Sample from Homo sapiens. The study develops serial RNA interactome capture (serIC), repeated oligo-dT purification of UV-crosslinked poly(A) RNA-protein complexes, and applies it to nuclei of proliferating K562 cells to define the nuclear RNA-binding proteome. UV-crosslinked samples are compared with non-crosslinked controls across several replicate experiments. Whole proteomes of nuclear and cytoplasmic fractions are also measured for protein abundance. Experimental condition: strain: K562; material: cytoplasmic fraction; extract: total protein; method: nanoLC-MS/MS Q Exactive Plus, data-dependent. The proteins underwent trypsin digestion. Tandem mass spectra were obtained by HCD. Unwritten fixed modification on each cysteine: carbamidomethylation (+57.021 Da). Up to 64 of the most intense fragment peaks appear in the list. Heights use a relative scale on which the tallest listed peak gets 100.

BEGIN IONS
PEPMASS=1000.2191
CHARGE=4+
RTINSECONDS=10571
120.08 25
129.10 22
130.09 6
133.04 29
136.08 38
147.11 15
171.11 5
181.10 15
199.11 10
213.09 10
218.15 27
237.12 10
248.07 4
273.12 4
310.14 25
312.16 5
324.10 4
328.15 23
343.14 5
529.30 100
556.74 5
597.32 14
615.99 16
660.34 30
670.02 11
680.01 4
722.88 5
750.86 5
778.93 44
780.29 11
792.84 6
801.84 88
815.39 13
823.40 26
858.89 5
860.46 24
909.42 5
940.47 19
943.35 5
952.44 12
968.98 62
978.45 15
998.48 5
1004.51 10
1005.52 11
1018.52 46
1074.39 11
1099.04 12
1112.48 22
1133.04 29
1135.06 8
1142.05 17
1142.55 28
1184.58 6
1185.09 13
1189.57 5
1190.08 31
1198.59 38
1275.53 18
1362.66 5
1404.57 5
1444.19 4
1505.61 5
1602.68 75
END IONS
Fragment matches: y1 +K = 147.11; y2 +A = 218.15; y5 +PDV = 529.30; y6 +M = 660.34; y7 +Y = 823.40; y8 +E = 952.44; y9 +C = 1112.48; y9(2+) = 556.74; y10 +Y = 1275.53; y11 +E = 1404.57; y13 +PT = 1602.68; y13(2+) = 801.84; b3 +NSA = 273.12; b8 = 815.39; b9 +Y = 978.45; b14(2+) = 778.93; b15(2+) +Y = 860.46; b16(2+) +C = 940.47; b17(2+) +G = 968.98; b18(2+) +V = 1018.52; b20(2+) +CS = 1142.05; b21(2+) +L = 1198.59; y1-18 = 129.10; y1-17 = 130.09; y13-18(2+) = 792.84; b20-18(2+) = 1133.04; b21-18(2+) = 1189.57; b21-17(2+) = 1190.08; internal VA = 171.11; internal PT-18 = 181.10; internal PT = 199.11; internal PD = 213.09; internal CS = 248.07; internal PTE-18 = 310.14; internal PDV = 312.16; internal YC = 324.10; internal PTE = 328.15; internal PTEYCE = 780.29; immonium C(cam) = 133.04; immonium Y = 136.08; b20(2+)+i = 1142.55
Best candidate: NSAKLDADYPLRVLYCGVCSLPTEYCEYMPDVAK
Probability: 0.99
PTMs: only the fixed ones; Formula: C175H269N43O56S4; Monoisotopic mass: 3996.8406 Da; Precursor error: +1.7 ppm; Source protein: Density-regulated protein (DENR, O43583); Position in protein: 19-52